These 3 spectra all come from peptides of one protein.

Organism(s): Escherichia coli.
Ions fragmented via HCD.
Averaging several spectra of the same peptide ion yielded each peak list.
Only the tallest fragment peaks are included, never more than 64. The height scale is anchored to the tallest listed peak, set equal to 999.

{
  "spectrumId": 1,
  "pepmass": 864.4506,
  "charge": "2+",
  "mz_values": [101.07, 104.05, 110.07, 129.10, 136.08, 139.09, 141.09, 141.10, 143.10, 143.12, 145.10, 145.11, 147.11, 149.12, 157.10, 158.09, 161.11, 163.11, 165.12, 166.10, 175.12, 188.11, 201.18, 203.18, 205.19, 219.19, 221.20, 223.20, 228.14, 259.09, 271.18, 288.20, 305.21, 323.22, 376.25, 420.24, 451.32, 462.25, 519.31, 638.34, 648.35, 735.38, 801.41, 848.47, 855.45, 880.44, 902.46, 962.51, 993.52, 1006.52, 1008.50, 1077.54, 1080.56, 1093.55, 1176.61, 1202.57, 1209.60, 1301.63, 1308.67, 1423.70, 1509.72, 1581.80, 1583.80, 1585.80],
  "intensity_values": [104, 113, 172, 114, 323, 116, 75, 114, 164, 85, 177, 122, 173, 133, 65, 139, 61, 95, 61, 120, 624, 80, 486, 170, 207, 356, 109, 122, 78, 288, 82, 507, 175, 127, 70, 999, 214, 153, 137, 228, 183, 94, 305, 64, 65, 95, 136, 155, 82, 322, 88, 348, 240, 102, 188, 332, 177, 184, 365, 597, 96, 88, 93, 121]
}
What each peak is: {"104.05": "imm(M)", "158.09": "y1-NH3+", "175.12": "y1+", "271.18": "y2-NH3+", "288.20": "y2+", "305.21": "whole tag", "420.24": "b1+", "519.31": "b2+", "648.35": "b3+", "735.38": "b4+", "848.47": "b5+", "855.45": "parent-H2O++", "880.44": "y7+", "962.51": "b6+", "993.52": "y8+", "1080.56": "y9+", "1093.55": "b7+", "1209.60": "y10+", "1308.67": "y11+"}
Proposed peptide: [+304.2054]-DVESLNMFAELR
Estimated confidence: firm, 99%
Alternative assignments: nothing close

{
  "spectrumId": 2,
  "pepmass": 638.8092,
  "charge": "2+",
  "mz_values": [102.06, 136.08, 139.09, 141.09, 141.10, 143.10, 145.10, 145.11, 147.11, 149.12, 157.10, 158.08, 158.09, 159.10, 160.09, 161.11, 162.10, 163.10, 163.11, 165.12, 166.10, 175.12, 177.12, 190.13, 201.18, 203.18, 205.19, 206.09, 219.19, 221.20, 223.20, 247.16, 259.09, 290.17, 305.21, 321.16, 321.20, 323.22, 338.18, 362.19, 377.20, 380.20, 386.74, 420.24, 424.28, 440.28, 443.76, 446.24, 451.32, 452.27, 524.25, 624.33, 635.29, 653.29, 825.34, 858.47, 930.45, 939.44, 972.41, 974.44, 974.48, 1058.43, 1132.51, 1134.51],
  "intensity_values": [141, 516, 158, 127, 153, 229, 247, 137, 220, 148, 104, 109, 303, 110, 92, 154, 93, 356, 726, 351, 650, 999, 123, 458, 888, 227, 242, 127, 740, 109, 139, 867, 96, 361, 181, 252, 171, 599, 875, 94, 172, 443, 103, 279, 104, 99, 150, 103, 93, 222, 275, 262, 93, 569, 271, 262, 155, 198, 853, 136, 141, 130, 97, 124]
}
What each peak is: {"102.06": "imm(E)", "136.08": "imm(Y)", "158.09": "y1-NH3+", "175.12": "y1+", "305.21": "whole tag", "321.16": "y2-NH3+", "338.18": "y2+", "424.28": "a1+", "524.25": "y4+", "624.33": "b3+", "635.29": "y5-H2O+", "653.29": "y5+", "825.34": "y7+", "939.44": "b6+"}
Proposed peptide: [+304.2054]-FGDEGEYR
Estimated confidence: firm, 99%
Alternative assignments: nothing close

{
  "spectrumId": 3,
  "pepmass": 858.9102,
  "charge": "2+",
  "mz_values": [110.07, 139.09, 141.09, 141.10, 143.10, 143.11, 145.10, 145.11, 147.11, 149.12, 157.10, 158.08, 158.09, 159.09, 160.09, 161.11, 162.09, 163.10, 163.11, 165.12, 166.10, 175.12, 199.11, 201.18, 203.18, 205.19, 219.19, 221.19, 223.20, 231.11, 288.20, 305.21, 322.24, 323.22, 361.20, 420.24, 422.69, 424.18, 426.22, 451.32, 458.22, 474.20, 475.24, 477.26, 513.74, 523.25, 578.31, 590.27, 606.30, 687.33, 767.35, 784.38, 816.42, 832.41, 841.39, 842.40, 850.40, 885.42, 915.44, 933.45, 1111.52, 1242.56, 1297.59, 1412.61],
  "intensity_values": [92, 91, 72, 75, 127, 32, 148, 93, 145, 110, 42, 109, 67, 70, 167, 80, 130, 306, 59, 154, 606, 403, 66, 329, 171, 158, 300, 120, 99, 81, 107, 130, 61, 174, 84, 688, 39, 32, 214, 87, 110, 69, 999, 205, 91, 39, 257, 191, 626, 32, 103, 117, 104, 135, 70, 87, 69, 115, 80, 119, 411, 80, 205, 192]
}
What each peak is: {"158.09": "y1-NH3+", "159.09": "imm(W)", "175.12": "y1+", "199.11": "internal TP", "305.21": "whole tag", "361.20": "y2+", "420.24": "b1+", "424.18": "internal PPN[+0.9840]N", "458.22": "y3-NH3+", "475.24": "y3+", "477.26": "b2+", "578.31": "a3+", "590.27": "y4+", "606.30": "b3+", "687.33": "y5+", "767.35": "y6-NH3+", "784.38": "y6+", "832.41": "b5+", "850.40": "parent-NH3++", "885.42": "y7+", "915.44": "b6-H2O+", "933.45": "b6+", "1111.52": "y9+", "1242.56": "b9+", "1297.59": "y11+"}
Proposed peptide: [+304.2054]-DGEPETPPN[+0.9840]NWR
Estimated confidence: firm, 99%
Alternative assignments: nothing close

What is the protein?
Trehalose-6-phosphate hydrolase (treC, P28904).

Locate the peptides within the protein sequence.
DGEPETPPNNWR (131-142), FGDEGEYR (333-340), DVESLNMFAELR (381-392).

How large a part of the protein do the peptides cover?
They cover 32 of 551 residues (6%).